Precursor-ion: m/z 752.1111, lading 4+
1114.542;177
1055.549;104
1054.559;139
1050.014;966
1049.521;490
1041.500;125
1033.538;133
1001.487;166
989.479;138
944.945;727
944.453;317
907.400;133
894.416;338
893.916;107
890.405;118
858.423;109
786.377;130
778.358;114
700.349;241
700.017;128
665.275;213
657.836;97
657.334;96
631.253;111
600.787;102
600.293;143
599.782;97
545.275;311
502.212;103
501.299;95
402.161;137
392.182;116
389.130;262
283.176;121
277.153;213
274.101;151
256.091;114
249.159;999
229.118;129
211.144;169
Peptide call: YIDSADLEPITSQ[Deamidated]EEPVRYHEAWQK, 70%; YIDSADLEPITSQEEPVRYHEAWQK with an M+1 precursor, 10%; YIDSADLEPITSQEEPVRYHEAWQ[Deamidated]K, 5%
Source protein: CTP synthase 1 (CTPS1, P17812)
Protein positions: 336-360
Protein's organism: Homo sapiens
Neutral mass: 3004.415 Da
Ions assigned, taking the likeliest candidate: 249.159 -> a2; 1050.014 -> y17²⁺; 944.945 -> y15²⁺; 894.416 -> y14²⁺; 389.130 -> internal-DSAD; 700.349 -> y17³⁺; 277.153 -> b2; 665.275 -> b6; 1114.542 -> y18²⁺; 211.144 -> internal-PI; 1001.487 -> y16²⁺; 274.101 -> internal-DSA; 600.293 -> y9-NH3²⁺; 907.400 -> b8; 786.377 -> y12²⁺; 229.118 -> internal-ID; 1041.500 -> y17-NH3²⁺; 392.182 -> b3; 256.091 -> internal-DSA-H2O; 778.358 -> b7; 657.836 -> y10²⁺ isotope; 657.334 -> y10²⁺

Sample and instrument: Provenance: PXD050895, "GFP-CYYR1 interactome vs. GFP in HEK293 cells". Sample source (organism): Homo sapiens. The study asks which proteins interact with the previously uncharacterised protein CYYR1. HEK293 cells were transfected with GFP-CYYR1 or GFP alone, and lysates were purified on GFP-Trap resin and compared by label-free quantitative proteomics, with five biological replicates per condition. The sample: strain: HEK293; material: cell lysate; extract: GFP-Trap affinity pull-down. Proteolysis: trypsin. MS/MS on Q Exactive HF-X, fragmentation by HCD.